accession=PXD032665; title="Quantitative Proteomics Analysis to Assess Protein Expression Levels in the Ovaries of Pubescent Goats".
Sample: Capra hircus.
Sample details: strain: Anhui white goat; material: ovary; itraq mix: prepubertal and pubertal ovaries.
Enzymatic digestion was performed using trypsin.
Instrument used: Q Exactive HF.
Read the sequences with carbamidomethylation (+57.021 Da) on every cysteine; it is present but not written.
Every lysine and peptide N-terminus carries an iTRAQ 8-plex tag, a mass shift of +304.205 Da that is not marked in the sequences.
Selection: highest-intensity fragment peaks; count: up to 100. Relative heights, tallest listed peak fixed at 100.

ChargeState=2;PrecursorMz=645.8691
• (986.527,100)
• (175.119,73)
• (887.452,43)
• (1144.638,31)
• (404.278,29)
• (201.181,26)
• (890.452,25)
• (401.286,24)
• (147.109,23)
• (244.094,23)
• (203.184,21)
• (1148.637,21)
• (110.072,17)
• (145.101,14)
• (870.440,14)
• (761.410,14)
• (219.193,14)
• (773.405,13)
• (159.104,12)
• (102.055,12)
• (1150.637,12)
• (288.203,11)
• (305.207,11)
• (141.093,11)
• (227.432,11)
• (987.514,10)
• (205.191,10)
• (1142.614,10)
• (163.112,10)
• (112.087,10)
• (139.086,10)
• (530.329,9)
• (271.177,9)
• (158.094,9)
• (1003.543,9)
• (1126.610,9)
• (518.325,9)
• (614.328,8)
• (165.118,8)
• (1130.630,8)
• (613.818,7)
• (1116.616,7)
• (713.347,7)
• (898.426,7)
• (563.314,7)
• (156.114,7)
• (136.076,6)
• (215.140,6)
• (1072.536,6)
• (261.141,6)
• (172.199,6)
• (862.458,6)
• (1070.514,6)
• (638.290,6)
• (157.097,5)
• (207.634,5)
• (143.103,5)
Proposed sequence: VNENELLR
Confidence in the match: firm, 99%
Lower-ranked matches: none
Calculated mass: 1289.7246 Da; Precursor error: -0.8 ppm; Cleavages seen: 6 of 7; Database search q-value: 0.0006; Precursor neutral mass: 1289.724 Da
Fragment matches:
175.119,y_1
887.452,y_7
404.278,b_1
890.452,b_5
401.286,y_3
244.094,internal NE
870.440,y_7-NH3
761.410,b_4
773.405,y_6
102.055,immonium E
288.203,y_2
112.087,immonium R-NH3
530.329,y_4
271.177,y_2-NH3
158.094,y_1-NH3
1003.543,b_6
518.325,b_2
1116.616,b_7
862.458,a_5